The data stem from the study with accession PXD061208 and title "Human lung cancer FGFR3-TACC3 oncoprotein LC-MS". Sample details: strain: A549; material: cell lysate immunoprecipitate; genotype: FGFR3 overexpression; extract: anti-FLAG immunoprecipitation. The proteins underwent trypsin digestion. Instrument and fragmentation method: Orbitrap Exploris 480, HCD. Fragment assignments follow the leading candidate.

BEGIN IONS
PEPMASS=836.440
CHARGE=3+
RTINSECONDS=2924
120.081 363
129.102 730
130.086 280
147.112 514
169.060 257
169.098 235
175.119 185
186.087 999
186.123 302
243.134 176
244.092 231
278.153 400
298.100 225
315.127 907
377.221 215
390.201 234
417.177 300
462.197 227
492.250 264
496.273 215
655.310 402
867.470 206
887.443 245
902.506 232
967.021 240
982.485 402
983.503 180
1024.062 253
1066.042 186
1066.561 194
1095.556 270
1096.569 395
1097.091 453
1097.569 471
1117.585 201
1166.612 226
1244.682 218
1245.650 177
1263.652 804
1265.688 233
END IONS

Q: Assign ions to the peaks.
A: y1 +K at 147.112 | y2 +M at 278.153 | y3 +V at 377.221 | y4 +D at 492.250 | y5 +Y at 655.310 | y7 +VL at 867.470 | y8 +D at 982.485 | y9 +L at 1095.556 | y10 +A at 1166.612 | y11 +P at 1263.652 | y16²⁺ at 902.506 | y17²⁺ +E at 967.021 | y19²⁺ +FL at 1097.091 | b2 +AN at 186.087 | b3 +E at 315.127 | b4 +F at 462.197 | b11 at 1244.682 | b19²⁺ at 1066.042 | y1-H2O at 129.102 | y1-NH3 at 130.086 | y11-H2O at 1245.650 | b2-NH3 at 169.060 | b3-NH3 at 298.100 | PA internal at 169.098 | GK internal at 186.123 | LE internal at 243.134 | NE internal at 244.092 | EFL internal at 390.201 | PALDV internal at 496.273 | immonium F at 120.081

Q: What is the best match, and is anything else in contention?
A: {"ANEFLEVGKKQPALDVLYDVMK": "99%"}

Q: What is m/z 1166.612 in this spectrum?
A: m/z 1166.612 is labelled y10, which refers to the last 10 residues (ALDVLYDVMK), charge 1+.

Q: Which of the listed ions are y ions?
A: y1, y2, y3, y4, y5, y7, y8, y9, y10, y11, y16, y17 and y19.

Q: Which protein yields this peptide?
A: Eukaryotic translation initiation factor 3 subunit A (EIF3A, Q14152), residues 15 to 36.